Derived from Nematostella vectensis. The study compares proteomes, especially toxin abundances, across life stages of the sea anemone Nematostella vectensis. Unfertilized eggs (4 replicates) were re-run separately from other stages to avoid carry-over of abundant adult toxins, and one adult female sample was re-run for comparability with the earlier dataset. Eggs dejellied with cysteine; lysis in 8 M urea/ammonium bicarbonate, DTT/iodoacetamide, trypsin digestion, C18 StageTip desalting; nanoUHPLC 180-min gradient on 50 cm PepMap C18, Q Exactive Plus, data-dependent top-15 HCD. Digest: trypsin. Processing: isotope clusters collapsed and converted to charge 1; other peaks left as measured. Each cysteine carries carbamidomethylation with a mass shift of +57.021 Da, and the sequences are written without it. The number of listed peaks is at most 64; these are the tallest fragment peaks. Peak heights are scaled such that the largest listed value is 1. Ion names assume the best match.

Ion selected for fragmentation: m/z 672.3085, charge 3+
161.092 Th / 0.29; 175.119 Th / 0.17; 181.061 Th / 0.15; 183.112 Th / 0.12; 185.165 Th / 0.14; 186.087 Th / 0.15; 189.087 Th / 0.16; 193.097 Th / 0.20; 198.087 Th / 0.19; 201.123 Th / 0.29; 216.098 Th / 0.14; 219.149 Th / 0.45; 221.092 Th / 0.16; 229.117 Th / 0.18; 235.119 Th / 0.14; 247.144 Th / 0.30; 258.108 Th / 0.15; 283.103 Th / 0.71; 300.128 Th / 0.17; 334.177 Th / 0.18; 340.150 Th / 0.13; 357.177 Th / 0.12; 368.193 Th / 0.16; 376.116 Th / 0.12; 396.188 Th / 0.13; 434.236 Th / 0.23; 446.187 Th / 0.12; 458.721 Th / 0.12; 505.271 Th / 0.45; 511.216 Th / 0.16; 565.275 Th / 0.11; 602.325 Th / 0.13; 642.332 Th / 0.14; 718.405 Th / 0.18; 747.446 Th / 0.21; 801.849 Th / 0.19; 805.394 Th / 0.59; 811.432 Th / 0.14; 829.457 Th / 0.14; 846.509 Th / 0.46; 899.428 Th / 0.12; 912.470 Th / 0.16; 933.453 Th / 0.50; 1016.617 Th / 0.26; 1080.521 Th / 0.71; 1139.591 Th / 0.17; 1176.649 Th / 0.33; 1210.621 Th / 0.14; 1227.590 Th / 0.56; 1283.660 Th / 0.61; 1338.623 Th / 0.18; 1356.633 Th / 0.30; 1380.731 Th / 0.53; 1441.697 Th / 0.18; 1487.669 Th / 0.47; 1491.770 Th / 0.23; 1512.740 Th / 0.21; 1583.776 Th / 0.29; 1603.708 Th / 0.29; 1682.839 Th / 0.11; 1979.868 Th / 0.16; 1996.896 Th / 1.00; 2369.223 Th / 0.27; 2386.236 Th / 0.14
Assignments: 175.119 [y1], 434.236 [y4], 505.271 [y5], 642.332 [y6], 805.394 [y7], 933.453 [y8], 1080.521 [y9], 1227.590 [y10], 1356.633 [y11], 1487.669 [y12], 801.849 [y13^2], 186.087 [b2], 300.128 [b3], 458.721 [y8-NH3^2], 1338.623 [y11-H2O], 283.103 [b3-NH3], 396.188 [b4-NH3], 511.216 [b5-NH3], 376.116 [int. DME]
Best hit: QGNLDMEFFQYHASTAR
Reliability: 99%
Alternatives: none found
Molecular formula: C88H127N25O28S
Monoisotopic mass: 2013.9003 Da
Intensity explained: 37%
Bond coverage: 13 of 16
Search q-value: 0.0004
Protein's organism: Nematostella vectensis
Measured neutral mass: 2013.904 Da